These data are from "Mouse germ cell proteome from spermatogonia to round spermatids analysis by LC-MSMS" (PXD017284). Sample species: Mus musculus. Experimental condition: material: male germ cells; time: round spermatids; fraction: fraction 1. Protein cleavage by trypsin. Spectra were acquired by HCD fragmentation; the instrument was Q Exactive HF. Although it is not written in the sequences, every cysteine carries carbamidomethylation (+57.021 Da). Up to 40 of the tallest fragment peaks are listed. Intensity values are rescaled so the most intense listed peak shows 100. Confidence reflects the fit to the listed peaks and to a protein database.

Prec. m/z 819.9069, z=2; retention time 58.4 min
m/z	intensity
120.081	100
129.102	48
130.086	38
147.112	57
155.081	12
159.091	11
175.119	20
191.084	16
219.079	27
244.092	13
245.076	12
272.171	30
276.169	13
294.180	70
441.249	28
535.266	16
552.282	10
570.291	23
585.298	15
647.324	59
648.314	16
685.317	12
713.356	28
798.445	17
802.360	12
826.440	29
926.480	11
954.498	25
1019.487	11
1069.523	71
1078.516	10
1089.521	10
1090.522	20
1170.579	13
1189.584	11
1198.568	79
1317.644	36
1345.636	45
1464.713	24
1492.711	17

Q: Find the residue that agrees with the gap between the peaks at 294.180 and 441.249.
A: Gap 147.069: phenylalanine (F), residue mass 147.068.

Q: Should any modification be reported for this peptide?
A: No.

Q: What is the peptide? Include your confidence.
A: GLREEQIQDEFFK
P(correct): 99%

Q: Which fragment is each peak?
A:
120.081: F immonium
1198.568: b10
1069.523: b9
294.180: y2
147.112: y1
129.102: y1-H2O
1345.636: b11
130.086: y1-NH3
1317.644: a11
826.440: b7
441.249: y3
713.356: b6
954.498: b8
1464.713: a12
570.291: y4
798.445: a7
1492.711: b12
535.266: b9++
585.298: b5
244.092: internal-QD
1170.579: a10
276.169: y2-H2O
245.076: internal-DE
685.317: y5
552.282: y4-H2O